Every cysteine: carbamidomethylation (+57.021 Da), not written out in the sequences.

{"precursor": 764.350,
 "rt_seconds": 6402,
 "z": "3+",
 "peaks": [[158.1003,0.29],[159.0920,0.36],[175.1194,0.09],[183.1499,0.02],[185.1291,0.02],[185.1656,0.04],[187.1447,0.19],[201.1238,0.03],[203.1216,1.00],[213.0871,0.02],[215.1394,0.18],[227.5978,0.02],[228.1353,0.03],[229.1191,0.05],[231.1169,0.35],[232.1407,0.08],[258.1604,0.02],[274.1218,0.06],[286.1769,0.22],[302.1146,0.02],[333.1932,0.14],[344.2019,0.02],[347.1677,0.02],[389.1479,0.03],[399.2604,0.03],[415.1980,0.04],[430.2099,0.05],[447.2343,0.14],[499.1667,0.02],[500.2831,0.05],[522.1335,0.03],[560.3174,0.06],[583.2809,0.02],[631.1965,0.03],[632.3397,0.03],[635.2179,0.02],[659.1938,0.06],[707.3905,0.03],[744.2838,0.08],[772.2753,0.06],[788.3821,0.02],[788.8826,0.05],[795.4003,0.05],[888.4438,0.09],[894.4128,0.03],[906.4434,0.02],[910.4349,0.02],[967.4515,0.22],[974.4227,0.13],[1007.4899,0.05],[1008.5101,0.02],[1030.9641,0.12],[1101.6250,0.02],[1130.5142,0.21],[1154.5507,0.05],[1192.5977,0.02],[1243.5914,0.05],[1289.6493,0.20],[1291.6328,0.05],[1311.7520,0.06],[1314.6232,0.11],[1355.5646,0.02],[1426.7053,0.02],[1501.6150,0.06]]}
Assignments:
mz,ion
333.1932,y2
447.2343,y3
560.3174,y4
707.3905,y5
1192.5977,y9
1289.6493,y10
1426.7053,y11
894.4128,y14++
974.4227,y15++
1030.9641,y16++
231.1169,b2
344.2019,b3
430.2099,y3-NH3
203.1216,a2
201.1238,DI-CO internal
213.0871,PD internal
228.1353,IN internal
229.1191,DI internal
274.1218,IC internal
389.1479,ICD internal
522.1335,CDMD internal
159.0920,imm W
Top candidate: MVICDMDHPDIEQFINWK (0.99)
Modifications: only the fixed ones
Matched intensity: 50%
Precursor neutral mass: 2290.028 Da
Stretches of unproven order: M1-V2, D5-D7, D10-Q13, W17-K18

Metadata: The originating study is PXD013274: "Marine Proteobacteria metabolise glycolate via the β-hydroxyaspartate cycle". Sampled organism(s): Paracoccus denitrificans PD1222. Recorded for this sample: strain: PD1222; material: cells; time: mid-exponential phase; extract: SDS lysate, tryptic peptides (SP3). The sample was digested using trypsin. Acquired on Q Exactive.